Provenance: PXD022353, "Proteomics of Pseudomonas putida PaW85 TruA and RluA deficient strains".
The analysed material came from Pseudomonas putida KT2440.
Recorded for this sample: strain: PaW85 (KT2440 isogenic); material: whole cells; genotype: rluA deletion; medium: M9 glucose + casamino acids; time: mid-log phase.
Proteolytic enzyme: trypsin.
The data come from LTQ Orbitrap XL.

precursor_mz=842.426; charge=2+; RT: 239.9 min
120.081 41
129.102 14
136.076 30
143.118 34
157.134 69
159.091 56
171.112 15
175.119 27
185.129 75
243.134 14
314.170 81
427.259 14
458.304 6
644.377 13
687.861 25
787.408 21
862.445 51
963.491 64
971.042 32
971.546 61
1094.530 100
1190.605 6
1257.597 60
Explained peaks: y1 +R = 175.119 | y4 +AVI = 458.304 | y6 +AD = 644.377 | y8 +SM = 862.445 | y9 +T = 963.491 | y10 +M = 1094.530 | y11 +Y = 1257.597 | b2 +AI = 185.129 | b3 +E = 314.170 | b4 +L = 427.259 | a2 = 157.134 | internal AV-CO = 143.118 | internal AV = 171.112 | internal IE = 243.134 | immonium Y = 136.076
Ranked matches:
1. AIELYMTSMADAVIR	very strong
Modified residues: none
Theoretical neutral mass: 1682.8372 Da
Backbone bonds with an ion: 9 of 14
Source protein: Small ribosomal subunit protein uS2 (rpsB, Q88MI0)
Protein's organism: Pseudomonas putida
Residues whose order the peaks leave open: A1-I2, S8-M9, A10-D11, A12-I14